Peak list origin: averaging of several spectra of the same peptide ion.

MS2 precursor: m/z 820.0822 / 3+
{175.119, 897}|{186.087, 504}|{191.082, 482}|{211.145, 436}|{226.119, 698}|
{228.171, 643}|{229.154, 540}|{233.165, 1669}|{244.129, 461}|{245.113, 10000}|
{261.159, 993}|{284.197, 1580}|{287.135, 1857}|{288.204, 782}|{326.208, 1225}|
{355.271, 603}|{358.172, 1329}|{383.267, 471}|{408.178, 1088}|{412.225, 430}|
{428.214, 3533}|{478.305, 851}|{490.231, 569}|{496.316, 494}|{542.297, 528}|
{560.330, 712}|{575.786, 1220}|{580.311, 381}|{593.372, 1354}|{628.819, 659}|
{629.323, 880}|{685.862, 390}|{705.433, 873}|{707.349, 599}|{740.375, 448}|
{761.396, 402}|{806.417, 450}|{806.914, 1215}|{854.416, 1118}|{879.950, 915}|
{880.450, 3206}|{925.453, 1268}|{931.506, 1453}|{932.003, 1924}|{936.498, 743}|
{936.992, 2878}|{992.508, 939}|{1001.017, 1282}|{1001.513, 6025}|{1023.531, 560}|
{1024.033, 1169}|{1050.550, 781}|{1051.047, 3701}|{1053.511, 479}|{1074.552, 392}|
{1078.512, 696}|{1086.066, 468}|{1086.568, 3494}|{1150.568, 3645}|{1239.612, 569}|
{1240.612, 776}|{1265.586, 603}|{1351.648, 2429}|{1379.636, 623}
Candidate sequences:
* TGQAVELFNQLPQELN[+0.9840]DTQRR, probability 0.80
* TGQAVELFN[+0.9840]QLPQELNDTQRR, probability 0.20
Ions assigned, assuming the first: 175.119 = y1 | 287.135 = b3 | 358.172 = b4 | 428.214 = int QAVE | 560.330 = y4 | 629.323 = y10²⁺ | 685.862 = y11²⁺ | 806.914 = y13²⁺ | 880.450 = y14²⁺ | 936.992 = y15²⁺ | 992.508 = y16-H2O²⁺ | 1001.513 = y16²⁺ | 1051.047 = y17²⁺ | 1086.568 = y18²⁺ | 1239.612 = y10-H2O | 1240.612 = y10-NH3

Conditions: Sampled organism(s): Escherichia coli. Fragmented by HCD.